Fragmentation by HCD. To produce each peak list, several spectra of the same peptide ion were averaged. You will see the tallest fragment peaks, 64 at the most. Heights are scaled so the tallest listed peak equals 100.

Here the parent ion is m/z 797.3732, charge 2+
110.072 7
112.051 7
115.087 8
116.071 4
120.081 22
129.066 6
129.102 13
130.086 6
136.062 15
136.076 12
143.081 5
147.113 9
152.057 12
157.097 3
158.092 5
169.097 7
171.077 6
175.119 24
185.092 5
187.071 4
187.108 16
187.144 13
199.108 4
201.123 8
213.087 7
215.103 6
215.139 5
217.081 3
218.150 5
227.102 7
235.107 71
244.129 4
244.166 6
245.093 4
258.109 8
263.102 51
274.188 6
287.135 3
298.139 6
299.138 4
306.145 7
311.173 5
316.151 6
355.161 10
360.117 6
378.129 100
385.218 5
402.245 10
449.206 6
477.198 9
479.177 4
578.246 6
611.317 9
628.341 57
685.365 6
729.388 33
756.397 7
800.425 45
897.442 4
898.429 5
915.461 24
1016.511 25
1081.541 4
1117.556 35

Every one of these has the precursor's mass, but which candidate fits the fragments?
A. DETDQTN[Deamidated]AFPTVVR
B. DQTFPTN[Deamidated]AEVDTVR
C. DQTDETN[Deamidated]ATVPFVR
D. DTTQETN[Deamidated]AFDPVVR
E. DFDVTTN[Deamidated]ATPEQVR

Answer: E
For the b and y ions, the match counts are 2 for A, 2 for B, 2 for C, 3 for D and 12 for E.

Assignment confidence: 99%
Identified fragments: b3 = 378.129; a2 = 235.107; y5 = 628.341; b2 = 263.102; y7 = 800.425; y10 = 1117.556; y6 = 729.388; y1 = 175.119; y8 = 915.461; immonium F = 120.081; internal DV-CO = 187.108; y3 = 402.245; internal PEQ = 355.161; y5-NH3 = 611.317; b4 = 477.198; internal EQ = 258.109; internal VT = 201.123; internal PE = 227.102; a4 = 449.206; internal DVT-H2O = 298.139; b5 = 578.246; internal DV = 215.103; y2 = 274.188; internal DVT = 316.151; b3-H2O = 360.117; y8-NH3 = 898.429; y3-NH3 = 385.218; y1-NH3 = 158.092; y8-H2O = 897.442; internal TP = 199.108; b2-H2O = 245.093; internal N[Deamidated]A = 187.071; internal TN[Deamidated] = 217.081